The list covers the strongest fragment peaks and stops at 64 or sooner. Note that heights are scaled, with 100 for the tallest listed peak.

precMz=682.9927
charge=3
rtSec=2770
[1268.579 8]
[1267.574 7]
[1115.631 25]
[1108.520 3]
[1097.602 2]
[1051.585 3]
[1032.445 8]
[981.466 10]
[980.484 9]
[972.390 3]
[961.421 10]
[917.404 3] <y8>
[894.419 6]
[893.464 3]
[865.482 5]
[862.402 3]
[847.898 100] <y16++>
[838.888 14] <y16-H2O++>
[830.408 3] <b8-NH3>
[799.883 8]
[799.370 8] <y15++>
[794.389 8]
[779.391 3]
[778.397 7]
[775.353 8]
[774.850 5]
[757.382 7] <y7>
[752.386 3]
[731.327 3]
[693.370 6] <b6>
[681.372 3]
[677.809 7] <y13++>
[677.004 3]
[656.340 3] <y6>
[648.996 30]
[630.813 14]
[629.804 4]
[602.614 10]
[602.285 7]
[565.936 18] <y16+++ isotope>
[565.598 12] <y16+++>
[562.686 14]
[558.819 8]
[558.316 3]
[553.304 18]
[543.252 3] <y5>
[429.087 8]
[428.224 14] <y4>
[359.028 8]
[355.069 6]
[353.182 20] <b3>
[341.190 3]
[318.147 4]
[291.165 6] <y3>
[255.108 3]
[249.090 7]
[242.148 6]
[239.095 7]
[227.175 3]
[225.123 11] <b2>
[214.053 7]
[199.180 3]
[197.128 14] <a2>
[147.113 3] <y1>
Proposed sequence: [Gln->pyro-Glu]-QLQPSRPGPGEC[Carbamidomethyl]TLDHGSK
Confidence: 99%
Formula: C85H135N27O30S
Bond coverage: 11 of 18
Protein's organism: Homo sapiens
Precursor neutral mass: 2045.956 Da
Order not shown by the fragments: Q1-L2, S5-R6, P7-E11, G17-S18

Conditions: Taxonomy: Homo sapiens. Conditions of this sample: strain: NB4; material: cells; medium: RPMI-1640; method: label-free nanoLC-MS/MS, Q Exactive, Top10 HCD. The proteins were cleaved with trypsin. Fragmentation was carried out by HCD.